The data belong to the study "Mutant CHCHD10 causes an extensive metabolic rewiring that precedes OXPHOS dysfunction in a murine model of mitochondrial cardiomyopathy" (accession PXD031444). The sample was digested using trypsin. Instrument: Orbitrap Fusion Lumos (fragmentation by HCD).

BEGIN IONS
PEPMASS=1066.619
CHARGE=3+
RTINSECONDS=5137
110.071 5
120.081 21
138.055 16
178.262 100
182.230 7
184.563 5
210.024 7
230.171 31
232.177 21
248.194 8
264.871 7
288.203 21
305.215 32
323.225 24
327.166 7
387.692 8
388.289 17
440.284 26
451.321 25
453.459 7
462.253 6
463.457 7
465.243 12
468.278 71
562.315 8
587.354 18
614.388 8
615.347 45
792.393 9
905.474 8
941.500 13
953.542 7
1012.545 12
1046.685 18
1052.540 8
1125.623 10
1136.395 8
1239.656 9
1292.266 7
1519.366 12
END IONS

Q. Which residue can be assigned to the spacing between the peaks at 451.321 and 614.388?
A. The two peaks differ by 163.067; this matches tyrosine (Y), residue mass 163.063.

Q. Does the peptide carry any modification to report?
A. Yes, it has a TMTpro tag on the N-terminus, a TMTpro tag on K12, a TMTpro tag on K14 and a TMTpro tag on K16.

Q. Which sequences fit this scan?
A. [TMTpro]-YFPTQALNFAFK[TMTpro]DK[TMTpro]YK[TMTpro]
How sure: almost certain, 99%

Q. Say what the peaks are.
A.
- y_1, 451.321
- y_2, 614.388
- y_3, 1046.685
- y_14++, 1292.266
- b_1, 468.278
- b_2, 615.347
- b_5, 941.500
- b_6, 1012.545
- b_7, 1125.623
- b_8, 1239.656
- a_1, 440.284
- a_2, 587.354
- PTQ internal, 327.166
- F immonium, 120.081
- intact tag, 305.215